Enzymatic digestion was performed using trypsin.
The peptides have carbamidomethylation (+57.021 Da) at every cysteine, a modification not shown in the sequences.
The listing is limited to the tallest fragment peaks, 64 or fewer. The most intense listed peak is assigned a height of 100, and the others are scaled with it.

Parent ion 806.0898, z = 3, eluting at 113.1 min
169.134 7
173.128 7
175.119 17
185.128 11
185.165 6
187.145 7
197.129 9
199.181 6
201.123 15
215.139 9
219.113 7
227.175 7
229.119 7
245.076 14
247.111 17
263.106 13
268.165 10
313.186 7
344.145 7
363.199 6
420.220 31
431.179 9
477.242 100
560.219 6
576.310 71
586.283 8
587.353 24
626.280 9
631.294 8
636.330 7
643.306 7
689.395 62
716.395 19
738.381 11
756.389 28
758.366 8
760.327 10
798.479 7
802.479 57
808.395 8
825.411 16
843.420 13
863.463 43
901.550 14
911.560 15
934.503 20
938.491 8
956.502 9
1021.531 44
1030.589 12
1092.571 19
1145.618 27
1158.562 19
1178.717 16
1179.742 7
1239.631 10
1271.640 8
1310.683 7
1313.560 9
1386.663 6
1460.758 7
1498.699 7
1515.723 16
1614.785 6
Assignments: 175.12 y1 +R, 363.20 y3 +ST, 420.22 y4 +G, 477.24 y5 +G, 576.31 y6 +V, 689.40 y7 +L, 802.48 y8 +I, 901.55 y9 +V, 1030.59 y10 +E, 1145.62 y11 +D, 1460.76 y14 +SDI, 313.19 b3 +QAL, 586.28 b6 +SDA, 643.31 b7 +G, 756.39 b8 +L, 843.42 b9 +S, 956.50 b10 +L, 1158.56 b12 +SD, 1271.64 b13 +I, 1386.66 b14 +D, 1515.72 b15 +E, 1614.79 b16 +V, 626.28 b7-NH3, 738.38 b8-H2O, 825.41 b9-H2O, 938.49 b10-H2O, 1498.70 b15-NH3, 173.13 internal LS-CO, 185.13 internal AL, 199.18 internal IL-CO, 201.12 internal LS, 227.18 internal IL, 229.12 internal DI, 245.08 internal DE, 344.15 internal DID, 431.18 internal SDID
Top hit: QALSDAGLSLSDIDEVILVGGSTR 99%
Molecular formula: C102H174N28O39; Mass error: -0.7 ppm; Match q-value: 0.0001; Residues whose order the peaks leave open: Q1-L3, S4-A6, S11-D12, S22-T23
Likely co-fragmented peptide: IKITNIDIPVAFASAFEGEIIR/3 at m/z 806.45, with 587.35 y5, 716.40 y6, 863.46 y7, 911.56 b8, 934.50 y8, 1021.53 y9, 1092.57 y10, 1178.72 b11, 1239.63 y11